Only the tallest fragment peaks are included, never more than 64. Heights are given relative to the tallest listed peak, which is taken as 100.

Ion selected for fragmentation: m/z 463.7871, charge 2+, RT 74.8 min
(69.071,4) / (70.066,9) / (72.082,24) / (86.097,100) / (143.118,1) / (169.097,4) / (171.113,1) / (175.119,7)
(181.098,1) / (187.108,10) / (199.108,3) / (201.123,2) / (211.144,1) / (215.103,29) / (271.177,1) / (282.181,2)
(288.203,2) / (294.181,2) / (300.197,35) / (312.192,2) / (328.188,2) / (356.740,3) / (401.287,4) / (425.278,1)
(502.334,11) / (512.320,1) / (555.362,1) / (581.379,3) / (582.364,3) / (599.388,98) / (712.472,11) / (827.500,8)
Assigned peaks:
175.119 y1
288.203 y2
401.287 y3
502.334 y4
599.388 y5
300.197 y5 2+
712.472 y6
356.740 y6 2+
827.500 y7
215.103 b2
328.188 b3
271.177 y2-NH3
581.379 y5-H2O
582.364 y5-NH3
187.108 a2
171.113 int. PT-CO
181.098 int. PT-H2O
199.108 int. PT
211.144 int. LP
294.181 int. LPT-H2O
312.192 int. LPT
425.278 int. LPTI
70.066 P immonium
72.082 V immonium
86.097 L/I immonium
Shortlist:
1. VDLPTILR - 0.99
Elemental formula: C42H75N11O12 | Theoretical neutral mass: 925.5597 Da | Error: -0.0 ppm | Matched intensity: 96% | Cleavages seen: 7 of 7 | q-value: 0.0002 | Measured neutral mass: 925.560 Da

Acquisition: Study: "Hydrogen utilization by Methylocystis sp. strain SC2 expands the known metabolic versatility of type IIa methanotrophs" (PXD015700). The sample material stems from Methylocystis hydrogenophila. Recorded for this sample: strain: SC2; material: cells. The digest was prepared with trypsin. The peptides were measured on Q Exactive.